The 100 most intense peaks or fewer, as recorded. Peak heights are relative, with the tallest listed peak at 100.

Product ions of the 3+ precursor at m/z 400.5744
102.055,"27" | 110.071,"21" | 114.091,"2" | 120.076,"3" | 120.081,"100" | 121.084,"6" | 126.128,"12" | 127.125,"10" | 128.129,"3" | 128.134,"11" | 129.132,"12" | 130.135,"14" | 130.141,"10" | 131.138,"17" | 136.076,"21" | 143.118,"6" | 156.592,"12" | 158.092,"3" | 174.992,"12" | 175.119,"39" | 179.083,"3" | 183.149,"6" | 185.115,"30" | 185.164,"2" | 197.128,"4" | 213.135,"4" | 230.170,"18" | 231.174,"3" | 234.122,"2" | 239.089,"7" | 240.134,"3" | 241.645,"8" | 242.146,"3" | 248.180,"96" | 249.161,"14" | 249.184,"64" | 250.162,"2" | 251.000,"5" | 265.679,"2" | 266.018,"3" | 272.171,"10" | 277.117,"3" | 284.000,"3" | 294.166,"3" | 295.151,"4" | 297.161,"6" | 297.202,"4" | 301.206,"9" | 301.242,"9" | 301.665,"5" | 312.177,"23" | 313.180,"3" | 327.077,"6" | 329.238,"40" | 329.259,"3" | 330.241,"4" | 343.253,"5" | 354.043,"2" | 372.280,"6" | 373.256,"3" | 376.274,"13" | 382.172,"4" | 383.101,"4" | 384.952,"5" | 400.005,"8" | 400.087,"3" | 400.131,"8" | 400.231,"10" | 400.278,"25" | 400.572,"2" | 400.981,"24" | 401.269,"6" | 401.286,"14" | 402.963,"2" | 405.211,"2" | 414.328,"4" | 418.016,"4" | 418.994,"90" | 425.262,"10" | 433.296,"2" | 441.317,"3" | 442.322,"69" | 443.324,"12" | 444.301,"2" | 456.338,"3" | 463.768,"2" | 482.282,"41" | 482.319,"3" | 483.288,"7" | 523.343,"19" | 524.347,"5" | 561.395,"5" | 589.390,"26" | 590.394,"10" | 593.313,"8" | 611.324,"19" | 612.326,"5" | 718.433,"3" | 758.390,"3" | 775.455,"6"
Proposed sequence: (tmt)-VLFEGLHR
Estimated probability: 99%
Formula: C53[13C]4H91N14[15N]O13; Calculated monoisotopic mass: 1198.7025 Da; Error: -1.0 ppm; Matched intensity: 52%; Bonds covered: 7 of 7; Species: Oceanidesulfovibrio marinus; Neutral mass: 1198.701 Da
Peak annotations: [(102.06, "imm. E"), (110.07, "imm. H"), (120.08, "imm. F"), (121.08, "imm. F M+1"), (126.13, "reporter"), (127.13, "reporter"), (128.13, "reporter"), (128.13, "reporter"), (129.13, "reporter"), (130.14, "reporter"), (130.14, "reporter"), (131.14, "reporter"), (156.59, "y2^2"), (158.09, "y1-NH3"), (175.12, "y1"), (213.14, "y3^2"), (230.17, "whole tag"), (231.17, "whole tag M+1"), (241.65, "y4^2"), (242.15, "y4^2 M+1"), (277.12, "internal FE"), (294.17, "y2-H2O"), (295.15, "y2-NH3"), (297.16, "y5-H2O^2"), (301.24, "a1"), (312.18, "y2"), (313.18, "y2 M+1"), (329.24, "b1"), (330.24, "b1 M+1"), (400.57, "p^3"), (414.33, "a2"), (425.26, "y3"), (442.32, "b2"), (443.32, "b2 M+1"), (482.28, "y4"), (483.29, "y4 M+1"), (561.40, "a3"), (589.39, "b3"), (590.39, "b3 M+1"), (593.31, "y5-H2O"), (611.32, "y5"), (612.33, "y5 M+1"), (718.43, "b4"), (758.39, "y6"), (775.46, "b5")]

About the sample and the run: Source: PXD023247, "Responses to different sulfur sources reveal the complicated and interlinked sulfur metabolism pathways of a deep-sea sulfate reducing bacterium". The sample comes from Oceanidesulfovibrio marinus. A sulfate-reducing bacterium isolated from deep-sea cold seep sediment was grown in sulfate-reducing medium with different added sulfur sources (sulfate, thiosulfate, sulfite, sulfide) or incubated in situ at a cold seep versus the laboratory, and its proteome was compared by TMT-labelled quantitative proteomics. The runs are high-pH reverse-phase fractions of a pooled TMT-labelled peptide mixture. The sample: run type: fraction series; strain: CS1; material: cells. Protein digestion was performed with trypsin. The instrument in this experiment was Q Exactive Plus; ions were fragmented by HCD.